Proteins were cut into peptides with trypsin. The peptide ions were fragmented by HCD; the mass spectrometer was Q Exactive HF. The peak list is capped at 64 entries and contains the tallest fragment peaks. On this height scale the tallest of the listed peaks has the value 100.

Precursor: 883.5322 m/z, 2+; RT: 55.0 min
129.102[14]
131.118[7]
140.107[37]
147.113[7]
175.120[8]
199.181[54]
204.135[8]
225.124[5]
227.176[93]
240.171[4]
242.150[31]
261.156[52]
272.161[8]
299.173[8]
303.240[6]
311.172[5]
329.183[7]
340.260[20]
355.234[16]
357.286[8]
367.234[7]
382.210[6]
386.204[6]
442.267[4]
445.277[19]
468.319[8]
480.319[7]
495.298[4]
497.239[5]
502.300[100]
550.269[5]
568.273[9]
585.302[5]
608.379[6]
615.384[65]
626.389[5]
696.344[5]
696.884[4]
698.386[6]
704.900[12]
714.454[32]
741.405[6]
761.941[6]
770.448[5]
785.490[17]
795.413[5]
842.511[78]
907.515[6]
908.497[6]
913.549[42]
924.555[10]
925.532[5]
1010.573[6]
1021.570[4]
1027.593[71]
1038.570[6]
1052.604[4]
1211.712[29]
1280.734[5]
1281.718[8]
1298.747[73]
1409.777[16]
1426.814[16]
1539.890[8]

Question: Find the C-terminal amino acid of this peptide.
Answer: K = lysine.

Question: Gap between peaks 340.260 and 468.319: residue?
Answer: The residue matching the gap of 128.059 is glutamine (Q), residue mass 128.059.

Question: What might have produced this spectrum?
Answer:
1. ILLQSK(+56.03)NAGAVIGK(+56.03)GGK (very likely)

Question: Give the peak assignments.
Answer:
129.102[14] y1-H2O
131.118[7] unassigned
140.107[37] unassigned
147.113[7] y1
175.120[8] unassigned
199.181[54] a2
204.135[8] y2
225.124[5] unassigned
227.176[93] b2
240.171[4] unassigned
242.150[31] int LQ
261.156[52] y3
272.161[8] int SK(+56.03)
299.173[8] int K(+56.03)N
303.240[6] unassigned
311.172[5] int LQS-H2O
329.183[7] int LQS
340.260[20] b3
355.234[16] int LLQ
357.286[8] unassigned
367.234[7] unassigned
382.210[6] unassigned
386.204[6] int SK(+56.03)N
442.267[4] int LLQS
445.277[19] y4
468.319[8] b4
480.319[7] unassigned
495.298[4] unassigned
497.239[5] unassigned
502.300[100] y5
550.269[5] unassigned
568.273[9] unassigned
585.302[5] unassigned
608.379[6] unassigned
615.384[65] y6
626.389[5] unassigned
696.344[5] unassigned
696.884[4] unassigned
698.386[6] unassigned
704.900[12] y14-H2O^2+
714.454[32] y7
741.405[6] unassigned
761.941[6] y15-NH3^2+
770.448[5] y15^2+
785.490[17] y8
795.413[5] unassigned
842.511[78] y9
907.515[6] unassigned
908.497[6] unassigned
913.549[42] y10
924.555[10] b8
925.532[5] unassigned
1010.573[6] y11-NH3
1021.570[4] unassigned
1027.593[71] y11
1038.570[6] unassigned
1052.604[4] b10
1211.712[29] y12
1280.734[5] y13-H2O
1281.718[8] y13-NH3
1298.747[73] y13
1409.777[16] y14-NH3
1426.814[16] y14
1539.890[8] y15

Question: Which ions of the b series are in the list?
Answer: b2, b3, b4, b8 and b10.